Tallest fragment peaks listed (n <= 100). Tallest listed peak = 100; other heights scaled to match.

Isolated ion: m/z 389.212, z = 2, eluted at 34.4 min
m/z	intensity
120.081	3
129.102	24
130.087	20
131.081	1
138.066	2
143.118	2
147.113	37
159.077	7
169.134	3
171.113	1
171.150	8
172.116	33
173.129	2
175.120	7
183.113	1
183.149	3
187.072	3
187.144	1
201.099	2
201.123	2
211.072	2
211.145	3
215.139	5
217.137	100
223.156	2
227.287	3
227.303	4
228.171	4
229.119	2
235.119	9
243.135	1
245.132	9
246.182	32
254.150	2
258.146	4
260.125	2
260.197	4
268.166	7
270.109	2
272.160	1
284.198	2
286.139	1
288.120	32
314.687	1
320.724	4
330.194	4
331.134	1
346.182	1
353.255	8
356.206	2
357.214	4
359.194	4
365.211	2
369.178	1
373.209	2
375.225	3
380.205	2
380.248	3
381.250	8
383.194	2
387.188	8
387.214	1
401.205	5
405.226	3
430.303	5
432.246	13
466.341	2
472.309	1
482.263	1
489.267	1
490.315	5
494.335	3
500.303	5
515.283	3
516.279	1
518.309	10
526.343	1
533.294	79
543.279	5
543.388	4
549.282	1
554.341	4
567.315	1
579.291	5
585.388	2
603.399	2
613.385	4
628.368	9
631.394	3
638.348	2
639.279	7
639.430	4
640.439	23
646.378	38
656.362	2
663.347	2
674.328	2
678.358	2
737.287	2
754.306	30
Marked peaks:
- 147.11: y1
- 246.18: y2
- 375.23: y3
- 432.25: y4
- 533.29: y5
- 646.38: y6
- 245.13: b2
- 346.18: b3
- 129.10: y1-H2O
- 130.09: y1-NH3
- 228.17: y2-H2O
- 357.21: y3-H2O
- 515.28: y5-H2O
- 258.15: y5-H2O^2
- 628.37: y6-H2O
- 314.69: y6-H2O^2
- 217.14: a2
- 380.21: prec-H2O^2
- 131.08: int TG-CO
- 159.08: int TG
- 187.07: int GE
- 187.14: int LT-CO
- 201.12: int EV-CO
- 215.14: int LT
- 229.12: int EV
- 254.15: int LTG-H2O
- 270.11: int TGE-H2O
- 272.16: int LTG
- 286.14: int GEV
- 288.12: int TGE
- 387.19: int TGEV
- 401.21: int LTGE
Proposed peptides:
* MLTGEVK: secure
PTMs: none
Chemical formula: C33H60N8O11S
Calculated monoisotopic mass: 776.4102 Da
Explained intensity: 61%
Cleavages seen: 6 of 6
Neutral mass: 776.409 Da

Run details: The sample was obtained from Arabidopsis thaliana. Recorded for this sample: strain: Col-0; material: seedlings, 7-day-old; extract: streptavidin pull-down of biotinylated proteins, on-bead trypsin digest. Peptides were generated by digestion with trypsin. The fragmentation method was HCD, and the measurements were made on Orbitrap Exploris 480.